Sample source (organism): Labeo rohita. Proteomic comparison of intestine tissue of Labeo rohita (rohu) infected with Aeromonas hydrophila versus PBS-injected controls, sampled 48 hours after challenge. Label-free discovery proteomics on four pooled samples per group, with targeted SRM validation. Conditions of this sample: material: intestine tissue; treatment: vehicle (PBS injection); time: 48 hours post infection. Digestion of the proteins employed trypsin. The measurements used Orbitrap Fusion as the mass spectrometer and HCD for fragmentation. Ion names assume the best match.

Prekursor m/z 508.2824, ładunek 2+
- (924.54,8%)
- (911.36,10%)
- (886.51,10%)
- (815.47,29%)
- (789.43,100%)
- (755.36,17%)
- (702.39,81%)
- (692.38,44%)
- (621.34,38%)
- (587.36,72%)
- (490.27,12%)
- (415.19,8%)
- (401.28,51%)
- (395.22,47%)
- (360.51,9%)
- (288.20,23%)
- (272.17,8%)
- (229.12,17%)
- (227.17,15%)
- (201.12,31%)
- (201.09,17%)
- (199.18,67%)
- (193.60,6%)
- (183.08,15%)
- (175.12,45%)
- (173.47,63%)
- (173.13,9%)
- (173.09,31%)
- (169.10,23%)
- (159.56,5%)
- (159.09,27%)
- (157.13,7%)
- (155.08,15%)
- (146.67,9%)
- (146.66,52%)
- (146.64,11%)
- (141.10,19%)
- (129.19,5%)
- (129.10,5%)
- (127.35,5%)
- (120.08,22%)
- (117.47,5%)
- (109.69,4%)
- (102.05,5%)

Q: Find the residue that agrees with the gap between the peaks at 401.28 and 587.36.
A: They sit 186.08 apart, and that matches tryptophan (W) (residue mass 186.08).

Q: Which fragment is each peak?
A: 175.12 y1 +R, 288.20 y2 +I, 401.28 y3 +L, 587.36 y4 +W, 702.39 y5 +D, 815.47 y6 +L, 886.51 y7 +A, 201.09 b2 +EA, 183.08 b2-H2O, 102.05 a1, 173.09 a2, 415.19 internal LDW, 159.09 imm(W)

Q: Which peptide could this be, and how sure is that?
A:
1. EALDWLIR, probability 99%